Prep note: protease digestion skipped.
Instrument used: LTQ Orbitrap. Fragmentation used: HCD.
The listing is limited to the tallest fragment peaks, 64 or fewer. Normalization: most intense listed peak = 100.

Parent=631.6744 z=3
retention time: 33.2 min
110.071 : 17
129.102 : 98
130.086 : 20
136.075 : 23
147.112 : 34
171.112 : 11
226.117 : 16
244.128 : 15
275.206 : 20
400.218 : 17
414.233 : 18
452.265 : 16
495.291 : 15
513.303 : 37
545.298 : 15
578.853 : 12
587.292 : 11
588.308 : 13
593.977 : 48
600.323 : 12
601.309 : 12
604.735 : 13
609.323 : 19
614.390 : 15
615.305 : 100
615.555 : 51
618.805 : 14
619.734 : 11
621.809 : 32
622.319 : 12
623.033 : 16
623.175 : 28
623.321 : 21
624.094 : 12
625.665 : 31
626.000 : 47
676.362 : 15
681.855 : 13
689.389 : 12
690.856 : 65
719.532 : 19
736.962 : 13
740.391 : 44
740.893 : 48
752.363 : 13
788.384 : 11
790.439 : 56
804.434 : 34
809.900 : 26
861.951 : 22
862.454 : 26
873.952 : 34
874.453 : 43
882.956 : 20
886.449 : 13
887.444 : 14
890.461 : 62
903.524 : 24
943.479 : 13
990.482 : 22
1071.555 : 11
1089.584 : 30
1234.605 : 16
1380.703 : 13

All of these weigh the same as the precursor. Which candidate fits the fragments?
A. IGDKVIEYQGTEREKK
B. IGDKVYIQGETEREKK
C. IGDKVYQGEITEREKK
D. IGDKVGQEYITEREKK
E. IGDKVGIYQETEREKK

It is C, IGDKVYQGEITEREKK. How many b and y ions does each candidate match? 15 for A, 17 for B, 21 for C, 18 for D and 15 for E.

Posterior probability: 0.99
Ion assignments: {"147.112": "y1", "275.206": "y2", "689.389": "y5", "790.439": "y6", "903.524": "y7", "452.265": "y7++", "1089.584": "y9", "545.298": "y9++", "609.323": "y10++", "1380.703": "y11", "690.856": "y11++", "740.391": "y12++", "861.951": "y14++", "890.461": "y15++", "593.977": "y15+++", "171.112": "b2", "414.233": "b4", "513.303": "b5", "676.362": "b6", "990.482": "b9", "809.900": "b14++", "873.952": "b15++", "129.102": "y1-H2O", "130.086": "y1-NH3", "600.323": "y10-H2O++", "681.855": "y11-H2O++", "495.291": "b5-H2O", "625.665": "p-H2O+++", "626.000": "p-NH3+++", "244.128": "int DK", "400.218": "int GDKV", "136.075": "imm(Y)", "740.893": "y12++ iso1", "862.454": "y14++ iso1", "874.453": "b15++ iso1"}